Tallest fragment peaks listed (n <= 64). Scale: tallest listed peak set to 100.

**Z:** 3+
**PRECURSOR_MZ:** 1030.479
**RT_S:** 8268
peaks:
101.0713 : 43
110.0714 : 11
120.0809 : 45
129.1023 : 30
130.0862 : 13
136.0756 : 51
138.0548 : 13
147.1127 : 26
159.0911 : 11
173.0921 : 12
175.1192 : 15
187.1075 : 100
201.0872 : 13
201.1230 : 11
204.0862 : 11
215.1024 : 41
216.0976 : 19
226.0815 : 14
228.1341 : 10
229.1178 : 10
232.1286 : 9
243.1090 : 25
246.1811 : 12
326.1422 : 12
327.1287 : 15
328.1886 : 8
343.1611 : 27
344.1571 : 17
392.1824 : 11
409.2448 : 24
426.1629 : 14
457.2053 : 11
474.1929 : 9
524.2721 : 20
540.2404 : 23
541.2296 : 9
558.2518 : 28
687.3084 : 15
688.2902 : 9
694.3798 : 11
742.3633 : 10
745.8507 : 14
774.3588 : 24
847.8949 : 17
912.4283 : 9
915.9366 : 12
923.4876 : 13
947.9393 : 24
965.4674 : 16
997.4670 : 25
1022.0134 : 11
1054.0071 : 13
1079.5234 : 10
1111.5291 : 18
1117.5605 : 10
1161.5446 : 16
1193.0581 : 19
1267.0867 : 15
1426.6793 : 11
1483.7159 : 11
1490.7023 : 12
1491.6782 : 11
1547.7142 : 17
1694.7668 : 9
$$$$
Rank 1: DVQNTFYDIVAEFGPM[+15.9949]EH[+57.0215]TQAVDYVK
Posterior probability: 0.70
Other candidates: DVQNTFYDIVAEFGP[+15.9949]MEH[+57.0215]TQAVDYVK [0.20]
Same sequence; the site is what is uncertain.
Precursor neutral mass: 3088.415 Da
Peaks accounted for for the leading candidate: imm Q at 101.0713 | imm H at 110.0714 | imm F at 120.0809 | y1-H2O at 129.1023 | y1-NH3 at 130.0862 | imm Y at 136.0756 | y1 at 147.1127 | internal AE-CO at 173.0921 | a2 at 187.1075 | internal AE at 201.0872 | internal DI-CO at 201.1230 | b2 at 215.1024 | internal NT at 216.0976 | internal VQ at 228.1341 | internal DI at 229.1178 | internal QN at 243.1090 | y2 at 246.1811 | internal DIV at 328.1886 | b3 at 343.1611 | internal QNT at 344.1571 | internal YDI at 392.1824 | y3 at 409.2448 | internal FYD at 426.1629 | b4 at 457.2053 | y4 at 524.2721 | b5-H2O at 540.2404 | b5-NH3 at 541.2296 | b5 at 558.2518 | b6-H2O at 687.3084 | b6-NH3 at 688.2902 | y6 at 694.3798 | y13-CH4SO^2+ at 742.3633 | y12^2+ at 745.8507 | y13^2+ at 774.3588 | y14^2+ at 847.8949 | y15^2+ at 912.4283 | y16-CH4SO^2+ at 915.9366 | y8 at 923.4876 | y16^2+ at 947.9393 | y17-CH4SO^2+ at 965.4674 | y17^2+ at 997.4670 | y18-CH4SO^2+ at 1022.0134 | y18^2+ at 1054.0071 | y19-CH4SO^2+ at 1079.5234 | y19^2+ at 1111.5291 | y9 at 1117.5605 | y20^2+ at 1193.0581 | y13-CH4SO at 1483.7159 | y12 at 1490.7023 | y13 at 1547.7142 | y14 at 1694.7668

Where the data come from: The biological material was derived from Mus musculus. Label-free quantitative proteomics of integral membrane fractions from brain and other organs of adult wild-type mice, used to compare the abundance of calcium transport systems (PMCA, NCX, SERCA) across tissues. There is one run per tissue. Sample details: genotype: wild type; material: lung; extract: integral membrane fraction (carbonate-extracted); time: adult. Proteolysis: trypsin.